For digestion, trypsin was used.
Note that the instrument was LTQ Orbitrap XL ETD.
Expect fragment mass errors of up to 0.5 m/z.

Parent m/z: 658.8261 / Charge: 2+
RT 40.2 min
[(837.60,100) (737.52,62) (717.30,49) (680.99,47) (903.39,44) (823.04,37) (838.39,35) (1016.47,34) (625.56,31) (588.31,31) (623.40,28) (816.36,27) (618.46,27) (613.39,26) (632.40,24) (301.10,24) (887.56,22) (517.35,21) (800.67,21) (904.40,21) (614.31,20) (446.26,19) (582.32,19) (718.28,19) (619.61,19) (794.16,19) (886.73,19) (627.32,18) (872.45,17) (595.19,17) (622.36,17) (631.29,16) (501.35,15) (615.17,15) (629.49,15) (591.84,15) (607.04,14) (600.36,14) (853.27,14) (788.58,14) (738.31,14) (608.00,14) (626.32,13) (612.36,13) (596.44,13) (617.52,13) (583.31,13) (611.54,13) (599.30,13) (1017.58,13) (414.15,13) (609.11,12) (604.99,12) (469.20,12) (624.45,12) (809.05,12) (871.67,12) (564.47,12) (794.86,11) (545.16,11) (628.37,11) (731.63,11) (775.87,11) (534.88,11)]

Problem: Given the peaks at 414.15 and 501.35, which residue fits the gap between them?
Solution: Gap: 87.20 | Match: serine (S) | Residue mass: 87.03

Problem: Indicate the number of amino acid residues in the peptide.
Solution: It contains 13 residues.

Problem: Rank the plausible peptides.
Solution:
1) NGELSVEAAAEAR, 99%

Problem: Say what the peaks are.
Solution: y4 at 446.26, y5 at 517.35, y6 at 588.31, y7 at 717.30, y8 at 816.36, y9 at 903.39, y10 at 1016.47, b3 at 301.10, b4 at 414.15, b5 at 501.35, b6 at 600.36, b6-H2O at 582.32, y7 isotope at 718.28, y9 isotope at 904.40, y10 isotope at 1017.58

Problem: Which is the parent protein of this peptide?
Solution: acireductone dioxygenase (Fe(2+)-requiring) (TCDM_08011, V5D947), residues 162 to 174.